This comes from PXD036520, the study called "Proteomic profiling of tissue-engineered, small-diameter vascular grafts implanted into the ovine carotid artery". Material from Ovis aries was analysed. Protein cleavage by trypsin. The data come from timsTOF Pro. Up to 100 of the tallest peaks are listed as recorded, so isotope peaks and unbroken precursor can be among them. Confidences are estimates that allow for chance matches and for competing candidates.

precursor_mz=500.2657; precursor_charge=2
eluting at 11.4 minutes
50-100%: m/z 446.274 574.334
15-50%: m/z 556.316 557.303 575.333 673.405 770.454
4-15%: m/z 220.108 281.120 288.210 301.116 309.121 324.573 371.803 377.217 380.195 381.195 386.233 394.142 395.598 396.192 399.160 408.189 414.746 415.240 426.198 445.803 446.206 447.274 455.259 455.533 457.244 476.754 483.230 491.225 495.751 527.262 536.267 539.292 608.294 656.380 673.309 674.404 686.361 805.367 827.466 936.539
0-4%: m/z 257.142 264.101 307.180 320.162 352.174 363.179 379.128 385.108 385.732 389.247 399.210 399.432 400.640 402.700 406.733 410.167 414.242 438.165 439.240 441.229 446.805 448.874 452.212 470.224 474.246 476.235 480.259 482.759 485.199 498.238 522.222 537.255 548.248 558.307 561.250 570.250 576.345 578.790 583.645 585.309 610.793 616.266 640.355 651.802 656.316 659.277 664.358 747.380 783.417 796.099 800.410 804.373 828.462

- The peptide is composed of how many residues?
  Residues: 10.

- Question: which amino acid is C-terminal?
  That is arginine (R).

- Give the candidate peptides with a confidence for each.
  GDGPVQGTIR, probability 99%

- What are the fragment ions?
  389.247 is y3, 446.274 is y4, 574.334 is y5, 673.405 is y6, 770.454 is y7, 385.732 is y7++, 827.466 is y8, 414.242 is y8++, 426.198 is b5, 556.316 is y5-H2O, 557.303 is y5-NH3, 656.380 is y6-NH3, 377.217 is y7-NH3++, 309.121 is b4-H2O, 408.189 is b5-H2O, 447.274 is y4 iso1, 558.307 is y5-NH3 iso1, 575.333 is y5 iso1, 674.404 is y6 iso1, 828.462 is y8 iso1

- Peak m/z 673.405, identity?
  Ion: y6. m/z: 673.405. Corresponds to the last 6 residues (VQGTIR), charge 1+.

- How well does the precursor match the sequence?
  The mass error is +2.3 ppm, as the calculated m/z is 500.2645.